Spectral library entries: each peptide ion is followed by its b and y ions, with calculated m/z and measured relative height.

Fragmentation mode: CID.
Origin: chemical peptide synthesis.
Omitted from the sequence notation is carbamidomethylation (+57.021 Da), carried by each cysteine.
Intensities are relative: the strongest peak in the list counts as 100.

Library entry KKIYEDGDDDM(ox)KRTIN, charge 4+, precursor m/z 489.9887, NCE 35
178.453 | 1 = b4^3
211.134 | 1 = y5^3
221.467 | 1 = b5^3
246.145 | 1 = y2
252.150 | 1 = y4^2
257.197 | 1 = b2
260.146 | 1 = y6^3
267.176 | 1 = b4^2
278.817 | 1 = b7^3
298.488 | 1 = y7^3
316.198 | 3 = y5^2
317.159 | 1 = b8^3
331.697 | 4 = b5^2
347.193 | 1 = y3
355.501 | 1 = b9^3
370.281 | 2 = b3
375.173 | 1 = y9^3
394.180 | 2 = y10^3
417.721 | 1 = b7^2
432.523 | 6 = y11^3
475.235 | 13 = b8^2
475.537 | 13 = y12^3
503.294 | 6 = y4
504.743 | 22 = y8^2
532.748 | 14 = b9^2
533.345 | 12 = b4
537.587 | 1 = b13^3
562.256 | 18 = y9^2
567.586 | 4 = y14^3
590.262 | 30 = b10^2
610.284 | 26 = y15^3
631.389 | 6 = y5
648.280 | 100 = y11^2
662.387 | 3 = b5
663.780 | 2 = b11^2
712.802 | 12 = y12^2
727.827 | 1 = b12^2
777.414 | 2 = b6
778.424 | 1 = y6
794.333 | 3 = y13^2
805.878 | 1 = b13^2
834.436 | 1 = b7
850.875 | 1 = y14^2
856.401 | 1 = b14^2
893.451 | 1 = y7
949.463 | 1 = b8
1008.478 | 1 = y8
1064.490 | 1 = b9
1179.516 | 1 = b10
1180.526 | 1 = y10

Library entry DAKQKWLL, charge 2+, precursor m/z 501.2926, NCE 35
187.071 | 5 = b2
222.116 | 1 = b4^2
245.186 | 11 = y2
280.184 | 1 = y4^2
286.164 | 1 = b5^2
315.166 | 5 = b3
379.203 | 3 = b6^2
408.261 | 37 = y6^2
431.265 | 4 = y3
435.745 | 54 = b7^2
443.779 | 100 = y7^2
559.360 | 8 = y4
571.320 | 11 = b5
687.419 | 15 = y5
757.399 | 9 = b6
815.514 | 4 = y6
870.483 | 4 = b7
886.551 | 1 = y7

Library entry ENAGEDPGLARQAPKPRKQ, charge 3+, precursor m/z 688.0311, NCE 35
216.140 | 1 = y3^2
244.093 | 1 = b2
264.666 | 1 = y4^2
275.171 | 1 = y2
315.130 | 1 = b3
372.151 | 1 = b4
377.240 | 1 = y6^2
412.759 | 1 = y7^2
431.272 | 1 = y3
501.194 | 1 = b5
528.325 | 1 = y4
554.839 | 1 = y9^2
590.357 | 2 = y10^2
616.221 | 5 = b6
619.792 | 1 = b12^2
646.899 | 2 = y11^2
655.310 | 1 = b13^2
656.420 | 1 = y5
675.410 | 1 = y12^2
703.837 | 1 = b14^2
713.274 | 1 = b7
723.936 | 100 = y13^2
753.473 | 3 = y6
770.295 | 1 = b8
781.450 | 9 = y14^2
816.410 | 1 = b16^2
824.510 | 1 = y7
845.971 | 3 = y15^2
874.482 | 12 = y16^2
883.379 | 1 = b9
894.461 | 1 = b17^2
910.000 | 10 = y17^2
952.569 | 1 = y8
954.416 | 1 = b10
967.022 | 1 = y18^2
1108.670 | 1 = y9
1110.517 | 1 = b11
1179.707 | 1 = y10
1238.576 | 1 = b12
1292.791 | 1 = y11
1309.613 | 1 = b13

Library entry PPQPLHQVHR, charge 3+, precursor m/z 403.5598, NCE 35
156.593 | 1 = y2^2
175.119 | 17 = y1
195.113 | 2 = b2
206.127 | 1 = y3^2
270.156 | 6 = y4^2
312.178 | 12 = y2
323.171 | 6 = b3
335.687 | 29 = b6^2
338.686 | 13 = y5^2
395.228 | 2 = y6^2
399.716 | 1 = b7^2
411.246 | 22 = y3
420.224 | 3 = b4
443.754 | 34 = y7^2
449.251 | 4 = b8^2
507.783 | 3 = y8^2
517.780 | 8 = b9^2
533.308 | 23 = b5
539.305 | 38 = y4
556.310 | 100 = y9^2
670.367 | 19 = b6
676.364 | 4 = y5
789.448 | 1 = y6
798.426 | 1 = b7
886.501 | 13 = y7
897.494 | 4 = b8
1014.559 | 1 = y8

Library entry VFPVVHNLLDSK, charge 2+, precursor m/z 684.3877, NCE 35
234.145 | 4 = y2
247.144 | 1 = b2
340.200 | 1 = b6^2
344.197 | 1 = b3
345.195 | 1 = y6^2
349.172 | 1 = y3
397.221 | 1 = b7^2
413.725 | 1 = y7^2
443.265 | 1 = b4
462.256 | 1 = y4
463.259 | 1 = y8^2
510.305 | 1 = b9^2
512.793 | 1 = y9^2
542.334 | 2 = b5
561.319 | 100 = y10^2
567.819 | 1 = b10^2
575.340 | 1 = y5
611.335 | 1 = b11^2
634.854 | 8 = y11^2
679.393 | 1 = b6
689.383 | 1 = y6
793.436 | 1 = b7
826.442 | 9 = y7
906.520 | 1 = b8
925.510 | 7 = y8
1019.604 | 2 = b9
1024.579 | 2 = y9
1121.631 | 10 = y10
1134.631 | 6 = b10
1221.663 | 1 = b11

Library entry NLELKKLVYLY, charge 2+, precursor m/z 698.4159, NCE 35
228.134 | 46 = b2
295.165 | 39 = y2
357.177 | 74 = b3
399.742 | 1 = y6^2
420.271 | 1 = b7^2
458.229 | 21 = y3
463.789 | 1 = y7^2
470.261 | 28 = b4
520.331 | 9 = y8^2
551.337 | 17 = b9^2
557.297 | 4 = y4
584.852 | 25 = y9^2
598.356 | 15 = b5
607.879 | 41 = b10^2
641.394 | 28 = y10^2
670.381 | 10 = y5
726.451 | 12 = b6
798.476 | 39 = y6
839.535 | 36 = b7
926.571 | 52 = y7
938.603 | 100 = b8
1039.655 | 53 = y8
1101.667 | 54 = b9
1168.698 | 33 = y9
1214.751 | 5 = b10

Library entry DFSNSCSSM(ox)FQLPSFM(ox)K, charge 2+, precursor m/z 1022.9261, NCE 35
294.148 | 1 = y2
350.135 | 1 = b3
441.217 | 3 = y3
464.178 | 2 = b4
507.260 | 1 = y8^2
528.249 | 3 = y4
551.210 | 3 = b5
580.778 | 1 = y9^2
624.294 | 1 = y10^2
625.301 | 100 = y5
711.240 | 1 = b6
738.385 | 31 = y6
747.825 | 1 = y12^2
791.341 | 3 = y13^2
798.272 | 2 = b7
848.362 | 6 = y14^2
866.444 | 7 = y7
885.304 | 1 = b8
891.878 | 12 = y15^2
965.413 | 1 = y16^2
1013.512 | 15 = y8
1032.340 | 1 = b9
1160.548 | 5 = y9
1179.408 | 6 = b10
1247.580 | 8 = y10
1307.467 | 17 = b11
1334.612 | 12 = y11
1420.551 | 70 = b12
1494.643 | 6 = y12
1517.604 | 2 = b13
1581.675 | 4 = y13
1604.636 | 2 = b14
1695.718 | 1 = y14
1751.704 | 2 = b15
1782.750 | 1 = y15
1898.739 | 2 = b16

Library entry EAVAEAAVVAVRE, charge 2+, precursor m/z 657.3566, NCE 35
201.087 | 1 = b2
300.155 | 3 = b3
304.162 | 20 = y2
371.193 | 3 = b4
372.224 | 1 = y7^2
403.230 | 22 = y3
407.743 | 1 = y8^2
472.264 | 1 = y9^2
474.267 | 35 = y4
500.235 | 4 = b5
507.783 | 1 = y10^2
557.317 | 1 = y11^2
571.272 | 7 = b6
573.336 | 30 = y5
583.830 | 100 = b12^2
592.835 | 1 = y12^2
642.309 | 11 = b7
672.404 | 15 = y6
741.378 | 22 = b8
743.441 | 13 = y7
814.478 | 12 = y8
840.446 | 25 = b9
911.483 | 21 = b10
943.521 | 7 = y9
1010.552 | 20 = b11
1014.558 | 9 = y10
1113.626 | 1 = y11
1166.653 | 3 = b12
1184.663 | 1 = y12

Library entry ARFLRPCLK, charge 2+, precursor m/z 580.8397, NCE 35
228.146 | 1 = b2
259.144 | 1 = y4^2
260.197 | 1 = y2
322.703 | 1 = b5^2
337.194 | 1 = y5^2
371.230 | 1 = b6^2
375.214 | 1 = b3
420.228 | 1 = y3
451.245 | 1 = b7^2
467.271 | 1 = y7^2
488.298 | 1 = b4
507.787 | 2 = b8^2
517.280 | 100 = y4
545.321 | 1 = y8^2
644.399 | 3 = b5
673.381 | 1 = y5
741.452 | 1 = b6
786.465 | 1 = y6
901.482 | 1 = b7
933.534 | 5 = y7
1014.567 | 1 = b8

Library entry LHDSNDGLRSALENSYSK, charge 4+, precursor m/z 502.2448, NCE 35
147.113 | 1 = y1
183.592 | 1 = b3^2
199.108 | 3 = y3^2
227.108 | 5 = b4^2
234.145 | 8 = y2
242.624 | 3 = y4^2
251.150 | 6 = b2
284.130 | 5 = b5^2
299.645 | 22 = y5^2
341.643 | 32 = b6^2
364.167 | 11 = y6^2
366.177 | 1 = b3
370.154 | 8 = b7^2
389.523 | 18 = b11^3
397.208 | 29 = y3
420.709 | 10 = y7^2
423.226 | 1 = y11^3
426.696 | 22 = b8^2
427.218 | 22 = b12^3
442.233 | 7 = y12^3
453.209 | 1 = b4
456.227 | 1 = y8^2
470.232 | 59 = b13^3
480.576 | 12 = y13^3
484.240 | 37 = y4
504.746 | 1 = b9^2
508.246 | 2 = b14^3
518.590 | 2 = y14^3
537.257 | 30 = b15^3
548.263 | 4 = b10^2
567.252 | 6 = b5
577.794 | 8 = y10^2
583.781 | 58 = b11^2
585.943 | 11 = y16^3
598.283 | 70 = y5
620.622 | 21 = b17^3
631.629 | 33 = y17^3
634.336 | 6 = y11^2
640.323 | 100 = b12^2
662.846 | 21 = y12^2
682.279 | 4 = b6
704.844 | 57 = b13^2
720.360 | 5 = y13^2
727.326 | 15 = y6
739.301 | 4 = b7
761.866 | 6 = b14^2
777.381 | 1 = y14^2
805.382 | 2 = b15^2
840.410 | 1 = y7
852.385 | 1 = b8
886.914 | 1 = b16^2
998.479 | 1 = y9
1008.486 | 1 = b9